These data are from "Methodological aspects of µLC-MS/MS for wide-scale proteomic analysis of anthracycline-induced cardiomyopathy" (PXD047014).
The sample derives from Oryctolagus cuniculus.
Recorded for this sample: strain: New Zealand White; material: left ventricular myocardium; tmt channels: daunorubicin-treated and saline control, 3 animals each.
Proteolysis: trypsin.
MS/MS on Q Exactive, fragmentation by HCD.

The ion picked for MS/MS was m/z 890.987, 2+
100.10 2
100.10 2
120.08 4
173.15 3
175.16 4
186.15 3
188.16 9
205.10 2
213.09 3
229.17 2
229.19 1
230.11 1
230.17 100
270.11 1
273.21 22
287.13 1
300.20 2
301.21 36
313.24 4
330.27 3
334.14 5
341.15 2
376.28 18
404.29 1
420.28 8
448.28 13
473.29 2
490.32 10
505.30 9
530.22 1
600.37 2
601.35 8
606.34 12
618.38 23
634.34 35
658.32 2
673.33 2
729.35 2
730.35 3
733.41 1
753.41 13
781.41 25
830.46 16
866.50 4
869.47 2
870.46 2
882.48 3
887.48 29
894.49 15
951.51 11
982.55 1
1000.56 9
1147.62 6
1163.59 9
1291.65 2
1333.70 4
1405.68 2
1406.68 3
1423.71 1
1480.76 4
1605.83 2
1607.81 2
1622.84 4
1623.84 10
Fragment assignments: 376.28 y1, 490.32 y2, 618.38 y3, 733.41 y4, 830.46 y5, 887.48 y6, 1000.56 y7, 1147.62 y8, 1333.70 y10, 1480.76 y11, 301.21 b1, 448.28 b2, 505.30 b3, 634.34 b4, 781.41 b5, 894.49 b6, 951.51 b7, 1163.59 b9, 1291.65 b10, 473.29 y2-NH3, 600.37 y3-H2O, 601.35 y3-NH3, 869.47 y6-H2O, 870.46 y6-NH3, 982.55 y7-H2O, 273.21 a1, 420.28 a2, 606.34 a4, 753.41 a5, 866.50 a6, 882.48 precursor-NH3^2, 205.10 int(FG), 213.09 int(PD), 270.11 int(GPD), 334.14 int(FGE), 341.15 int(PDQ), 120.08 imm F, 230.17 cleaved tag
Top hit: (tmt)-AFGEFLGPDQNK(tmt) - near certain
PTMs: a TMT 6/10/11-plex tag on the N-terminus and a TMT 6/10/11-plex tag on K12 | Molecular formula: C76[13C]8H127N17[15N]2O23 | Monoisotopic mass: 1779.9561 Da | Share of listed intensity explained: 87% | Bonds covered: 11 of 11 | Protein: S-formylglutathione hydrolase (ESD, A0A5F9CIR3) | Protein positions: 253-264 | Taxon: Oryctolagus cuniculus | Observed mass: 1779.959 Da | Stretches of unproven order: none